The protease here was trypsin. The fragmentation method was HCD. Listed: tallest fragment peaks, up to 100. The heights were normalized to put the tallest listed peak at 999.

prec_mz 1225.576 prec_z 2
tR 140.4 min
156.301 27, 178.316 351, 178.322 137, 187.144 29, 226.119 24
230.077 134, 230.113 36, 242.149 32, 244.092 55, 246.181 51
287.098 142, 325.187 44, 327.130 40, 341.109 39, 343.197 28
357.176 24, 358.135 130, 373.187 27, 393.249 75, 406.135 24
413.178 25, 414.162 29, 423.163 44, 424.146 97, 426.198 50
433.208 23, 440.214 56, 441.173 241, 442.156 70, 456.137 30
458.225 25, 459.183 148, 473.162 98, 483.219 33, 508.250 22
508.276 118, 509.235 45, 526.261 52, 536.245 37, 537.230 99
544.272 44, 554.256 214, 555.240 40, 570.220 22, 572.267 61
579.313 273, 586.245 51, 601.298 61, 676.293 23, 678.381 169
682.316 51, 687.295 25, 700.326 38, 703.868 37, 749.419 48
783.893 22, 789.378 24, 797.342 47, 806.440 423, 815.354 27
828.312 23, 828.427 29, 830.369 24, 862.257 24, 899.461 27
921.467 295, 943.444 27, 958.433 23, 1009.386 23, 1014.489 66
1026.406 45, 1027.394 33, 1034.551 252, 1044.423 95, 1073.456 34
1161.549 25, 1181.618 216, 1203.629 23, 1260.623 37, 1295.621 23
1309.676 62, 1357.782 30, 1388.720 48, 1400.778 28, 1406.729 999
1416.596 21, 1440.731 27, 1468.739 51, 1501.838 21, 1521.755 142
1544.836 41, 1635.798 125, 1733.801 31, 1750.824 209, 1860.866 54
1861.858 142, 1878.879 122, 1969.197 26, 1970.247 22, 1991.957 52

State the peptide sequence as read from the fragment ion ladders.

From precursor m/z 1225.576 and charge 2+, the neutral mass comes to 2449.137 Da.

The y ions, taken from the C-terminus, build up from water plus a proton (19.018):
y2 246.181: +227.163 = possibly K + V (order not shown)
y3 393.249: +147.068 = F
y4 508.276: +115.027 = D
y5 579.313: +71.037 = A
y6 678.381: +99.068 = V
y7 749.419: +71.038 = A
y8 806.440: +57.021 = G
y9 921.467: +115.027 = D
y10 1034.551: +113.084 = L/I
y11 1181.618: +147.067 = F
y12 1309.676: +128.058 = Q
y13 1406.729: +97.053 = P
y14 1521.755: +115.026 = D
y15 1635.798: +114.043 = N
y16 1750.824: +115.026 = D
y17 1878.879: +128.055 = Q
y18 1991.957: +113.078 = L/I
The gap from the last y ion to the whole peptide (MH+) is 458.19, which corresponds to a gap (residues unknown)

Starting from a proton (1.007), the b series reads from the N-terminus:
b2 230.077: +229.070 = possibly D + N (order not shown)
b3 287.098: +57.021 = G
b4 358.135: +71.037 = A
b5 459.183: +101.048 = T
b6 572.267: +113.084 = L/I
b7 700.326: +128.059 = Q
b8 815.354: +115.028 = D
b10 1044.423: +229.069 = possibly D + N (order not shown)
b? 1416.596: +372.173 = a mass that would fit W + W

Combined: [229.070]GATLQDNDPQFLDGAVADF[227.163]. These steps give only the mass of each gap. I and L are not distinguished.

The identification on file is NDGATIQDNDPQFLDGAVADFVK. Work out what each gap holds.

ND accounts for the 229.070 gap (calc. 229.070).
VK accounts for the 227.163 gap (calc. 227.163).
Whole peptide: calculated 2449.140 Da, measured 2449.137.

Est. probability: 0.99
Peak identities:
  246.181 y2
  393.249 y3
  508.276 y4
  579.313 y5
  678.381 y6
  749.419 y7
  806.440 y8
  921.467 y9
  1034.551 y10
  1181.618 y11
  1309.676 y12
  1406.729 y13
  703.868 y13++
  1521.755 y14
  1635.798 y15
  1750.824 y16
  1878.879 y17
  1991.957 y18
  230.077 b2
  287.098 b3
  358.135 b4
  459.183 b5
  572.267 b6
  700.326 b7
  815.354 b8
  1044.423 b10
  1416.596 b13
  1388.720 y13-H2O
  1733.801 y16-NH3
  1860.866 y17-H2O
  1861.858 y17-NH3
  341.109 b4-NH3
  441.173 b5-H2O
  442.156 b5-NH3
  554.256 b6-H2O
  555.240 b6-NH3
  682.316 b7-H2O
  797.342 b8-H2O
  1026.406 b10-H2O
  1027.394 b10-NH3
  544.272 a6
  226.119 int PQ
  230.113 int GAT
  242.149 int IQ
  244.092 int QD
  325.187 int TIQ-H2O
  327.130 int NDP
  343.197 int TIQ
  357.176 int IQD
  373.187 int PQF
  433.208 int FLDG
  458.225 int TIQD
  473.162 int QDND
  601.298 int PQFLD